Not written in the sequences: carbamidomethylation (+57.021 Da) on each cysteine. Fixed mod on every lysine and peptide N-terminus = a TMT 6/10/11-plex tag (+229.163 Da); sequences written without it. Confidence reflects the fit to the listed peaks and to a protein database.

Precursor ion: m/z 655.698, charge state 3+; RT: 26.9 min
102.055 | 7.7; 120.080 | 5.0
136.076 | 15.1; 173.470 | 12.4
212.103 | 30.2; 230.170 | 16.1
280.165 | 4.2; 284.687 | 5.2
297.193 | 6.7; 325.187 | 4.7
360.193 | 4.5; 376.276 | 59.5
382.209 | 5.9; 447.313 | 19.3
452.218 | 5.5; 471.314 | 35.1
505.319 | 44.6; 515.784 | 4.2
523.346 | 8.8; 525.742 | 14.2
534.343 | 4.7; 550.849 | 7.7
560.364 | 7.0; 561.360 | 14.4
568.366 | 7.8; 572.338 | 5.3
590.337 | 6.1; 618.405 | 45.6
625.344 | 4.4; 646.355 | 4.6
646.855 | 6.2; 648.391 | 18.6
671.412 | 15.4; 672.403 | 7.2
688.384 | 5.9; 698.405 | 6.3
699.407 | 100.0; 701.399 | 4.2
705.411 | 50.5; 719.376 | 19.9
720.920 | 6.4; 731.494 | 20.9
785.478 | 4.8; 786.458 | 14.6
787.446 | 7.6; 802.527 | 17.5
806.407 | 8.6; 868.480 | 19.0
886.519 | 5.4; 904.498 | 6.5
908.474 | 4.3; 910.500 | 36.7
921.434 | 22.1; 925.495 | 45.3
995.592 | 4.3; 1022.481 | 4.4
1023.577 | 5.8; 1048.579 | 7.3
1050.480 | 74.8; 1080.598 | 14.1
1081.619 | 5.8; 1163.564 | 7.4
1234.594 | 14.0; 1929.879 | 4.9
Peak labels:
E immonium	102.055
cleaved tag	230.170
y1	376.276
y2	505.319
b4	590.337
y3	618.405
y10 2+	688.384
b5	719.376
y4	731.494
y5	802.527
b6	806.407
b7	921.434
a8	1022.481
b8	1050.480
b9	1163.564
b10	1234.594
Call: ATSTESDEIALLEK (near certain, 99%)
Modifications: only the fixed ones; Chemical formula: C79[13C]8H147N17[15N]2O31; Calculated mass: 1964.0719 Da; Matched intensity: 37%; Backbone bonds with an ion: 10 of 13; From protein: Phosphoglycerate dehydrogenase (CHLRE_07g344400v5, A0A2K3DKV5); Protein's organism: Chlamydomonas reinhardtii; Measured neutral mass: 1964.072 Da; Order not shown by the fragments: A1-T4

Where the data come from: The sample was sourced from Chlamydomonas reinhardtii. Experimental condition: material: extracellular vesicles from culture medium. The digesting enzyme was trypsin. Peptides were fragmented with HCD and the spectra were recorded on Orbitrap Fusion.